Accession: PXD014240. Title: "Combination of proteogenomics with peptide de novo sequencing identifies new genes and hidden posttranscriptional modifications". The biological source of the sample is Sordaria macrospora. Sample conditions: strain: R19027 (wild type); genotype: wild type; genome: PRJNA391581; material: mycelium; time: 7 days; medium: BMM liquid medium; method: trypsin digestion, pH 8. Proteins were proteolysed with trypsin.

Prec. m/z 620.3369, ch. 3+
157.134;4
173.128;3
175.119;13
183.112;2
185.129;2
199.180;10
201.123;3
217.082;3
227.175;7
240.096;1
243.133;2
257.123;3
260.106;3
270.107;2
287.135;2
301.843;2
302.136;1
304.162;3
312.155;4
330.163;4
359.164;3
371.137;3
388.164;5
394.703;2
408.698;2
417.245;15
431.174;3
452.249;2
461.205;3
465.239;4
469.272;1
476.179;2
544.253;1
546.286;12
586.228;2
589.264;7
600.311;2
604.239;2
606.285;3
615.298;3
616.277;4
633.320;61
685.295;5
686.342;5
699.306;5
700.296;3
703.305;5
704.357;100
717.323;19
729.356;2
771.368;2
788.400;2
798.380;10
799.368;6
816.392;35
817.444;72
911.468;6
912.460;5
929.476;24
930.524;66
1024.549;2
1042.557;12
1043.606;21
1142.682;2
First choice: LSEMQQVILIASEIER (very high)
Mods: none
Calculated mass: 1857.9870 Da
Precursor mass error: +1.0 ppm
Matched intensity: 90%
Bonds covered: 14 of 15
From protein: Uncharacterized protein (SMACR_04020, A0A8S8ZQE1)
Residues: 940-955
Precursor neutral mass: 1857.989 Da
Interpreted peaks:
157.134;4 "internal IA-CO"
173.128;3 "a2"
175.119;13 "y1"
183.112;2 "b2-H2O"
185.129;2 "internal IA"
199.180;10 "internal IL-CO"
201.123;3 "b2"
217.082;3 "internal SE"
227.175;7 "internal IL"
240.096;1 "?"
243.133;2 "internal EI"
257.123;3 "internal QQ"
260.106;3 "internal MQ"
270.107;2 "?"
287.135;2 "y2-NH3"
301.843;2 "?"
302.136;1 "?"
304.162;3 "y2"
312.155;4 "b3-H2O"
330.163;4 "b3"
359.164;3 "?"
371.137;3 "?"
388.164;5 "internal MQQ"
394.703;2 "?"
408.698;2 "?"
417.245;15 "y3"
431.174;3 "?"
452.249;2 "?"
461.205;3 "b4"
465.239;4 "?"
469.272;1 "?"
476.179;2 "internal SEMQ"
544.253;1 "?"
546.286;12 "y4"
586.228;2 "?"
589.264;7 "b5"
600.311;2 "?"
604.239;2 "?"
606.285;3 "?"
615.298;3 "?"
616.277;4 "?"
633.320;61 "y5"
685.295;5 "?"
686.342;5 "y6-H2O"
699.306;5 "b6-H2O"
700.296;3 "b6-NH3"
703.305;5 "?"
704.357;100 "y6"
717.323;19 "b6"
729.356;2 "?"
771.368;2 "?"
788.400;2 "a7"
798.380;10 "b7-H2O"
799.368;6 "b7-NH3"
816.392;35 "b7"
817.444;72 "y7"
911.468;6 "b8-H2O"
912.460;5 "?"
929.476;24 "b8"
930.524;66 "y8"
1024.549;2 "b9-H2O"
1042.557;12 "b9"
1043.606;21 "y9"
1142.682;2 "y10"